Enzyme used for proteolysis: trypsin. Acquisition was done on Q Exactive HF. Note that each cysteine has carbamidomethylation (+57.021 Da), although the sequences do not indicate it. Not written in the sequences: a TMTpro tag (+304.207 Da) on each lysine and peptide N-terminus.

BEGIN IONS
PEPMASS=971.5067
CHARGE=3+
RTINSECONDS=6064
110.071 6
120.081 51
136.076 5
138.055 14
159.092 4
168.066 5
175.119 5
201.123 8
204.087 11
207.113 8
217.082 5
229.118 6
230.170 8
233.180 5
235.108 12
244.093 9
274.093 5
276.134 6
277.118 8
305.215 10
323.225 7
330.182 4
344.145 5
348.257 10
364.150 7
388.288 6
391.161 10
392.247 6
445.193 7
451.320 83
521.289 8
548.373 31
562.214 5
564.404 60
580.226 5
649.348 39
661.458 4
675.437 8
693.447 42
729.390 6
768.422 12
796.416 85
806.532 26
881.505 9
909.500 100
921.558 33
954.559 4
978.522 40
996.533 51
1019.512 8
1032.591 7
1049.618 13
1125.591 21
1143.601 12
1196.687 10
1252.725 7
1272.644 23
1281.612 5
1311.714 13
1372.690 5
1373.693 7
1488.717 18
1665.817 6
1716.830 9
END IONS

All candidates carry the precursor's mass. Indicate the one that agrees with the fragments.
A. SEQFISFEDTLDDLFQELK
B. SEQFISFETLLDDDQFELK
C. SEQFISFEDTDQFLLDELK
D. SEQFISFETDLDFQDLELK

D. How many b and y ions does each candidate match? 15 for A, 12 for B, 13 for C and 19 for D.

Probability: 99%
Marked peaks: 451.320 -> y1, 564.404 -> y2, 693.447 -> y3, 806.532 -> y4, 921.558 -> y5, 1049.618 -> y6, 1196.687 -> y7, 1311.714 -> y8, 392.247 -> b1, 521.289 -> b2, 649.348 -> b3, 796.416 -> b4, 909.500 -> b5, 996.533 -> b6, 1143.601 -> b7, 1272.644 -> b8, 1373.693 -> b9, 1488.717 -> b10, 1716.830 -> b12, 675.437 -> y3-H2O, 1032.591 -> y6-NH3, 978.522 -> b6-H2O, 1125.591 -> b7-H2O, 768.422 -> a4, 881.505 -> a5, 201.123 -> internal IS, 207.113 -> internal SF-CO, 217.082 -> internal TD, 229.118 -> internal DL, 235.108 -> internal SF, 244.093 -> internal QD, 276.134 -> internal QF, 277.118 -> internal FE, 344.145 -> internal DLD, 364.150 -> internal SFE, 391.161 -> internal DFQ, 445.193 -> internal TDLD, 120.081 -> imm F, 305.215 -> whole tag